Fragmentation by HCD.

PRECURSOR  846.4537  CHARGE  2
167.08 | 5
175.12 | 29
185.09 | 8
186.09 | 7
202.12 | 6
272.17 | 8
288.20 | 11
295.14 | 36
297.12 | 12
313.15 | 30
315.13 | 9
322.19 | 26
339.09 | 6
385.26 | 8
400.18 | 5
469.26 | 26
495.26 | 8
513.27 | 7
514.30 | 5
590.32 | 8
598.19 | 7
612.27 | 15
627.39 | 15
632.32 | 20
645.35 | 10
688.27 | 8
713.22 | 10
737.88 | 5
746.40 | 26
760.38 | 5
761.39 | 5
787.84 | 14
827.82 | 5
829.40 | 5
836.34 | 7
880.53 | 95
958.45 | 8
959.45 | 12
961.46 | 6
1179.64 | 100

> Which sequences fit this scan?
  LSPSQPSDPGVLELPR: 0.99

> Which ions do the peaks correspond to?
175.12: y1 +R, 272.17: y2 +P, 385.26: y3 +L, 514.30: y4 +E, 627.39: y5 +L, 880.53: y8 +PGV, 1179.64: y11 +PSD, 590.32: y11^2, 746.40: y14^2 +PSQ, 513.27: b5, 645.35: y12-H2O^2, 737.88: y14-NH3^2, 495.26: b5-H2O, 167.08: internal SP-H2O, 185.09: internal SP, 295.14: internal PSQ-H2O, 313.15: internal PSQ, 400.18: internal SPSQ, 612.27: internal PSQPSD